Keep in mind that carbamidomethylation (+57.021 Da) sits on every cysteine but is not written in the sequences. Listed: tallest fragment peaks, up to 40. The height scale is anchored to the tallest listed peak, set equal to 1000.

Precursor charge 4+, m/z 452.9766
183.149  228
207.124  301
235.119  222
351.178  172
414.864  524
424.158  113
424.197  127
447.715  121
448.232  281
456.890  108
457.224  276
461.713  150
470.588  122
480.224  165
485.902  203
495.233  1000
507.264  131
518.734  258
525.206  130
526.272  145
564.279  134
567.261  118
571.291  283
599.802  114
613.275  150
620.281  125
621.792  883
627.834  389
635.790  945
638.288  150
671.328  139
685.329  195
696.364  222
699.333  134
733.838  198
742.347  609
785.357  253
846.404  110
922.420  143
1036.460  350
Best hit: DGNHTLFHNPHVNPLP [99%]
Formula: C81H117N25O23 | Calculated mass: 1807.8754 Da | Mass error: +1.0 ppm | Matched intensity: 59% | Bonds covered: 10 of 15 | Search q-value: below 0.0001
Matched peaks:
b13^3 495.233
b11^2 635.790
b13^2 742.347
b9 1036.460
internal-PH-28 207.124
internal-NPHV 448.232
b12^3 457.224
b9^2 518.734
b7 785.357
internal-PH 235.119
b13-17^2 733.838
b12^2 685.329
internal-HVN 351.178
b6 638.288
b8^2 461.713
b8 922.420
b5 525.206
b11^3 424.197
b6-18 620.281
b10^2 567.261
b4 424.158

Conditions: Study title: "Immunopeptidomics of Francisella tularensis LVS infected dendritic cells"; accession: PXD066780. Prep note: protease digestion skipped. For these measurements the instrument was Q Exactive.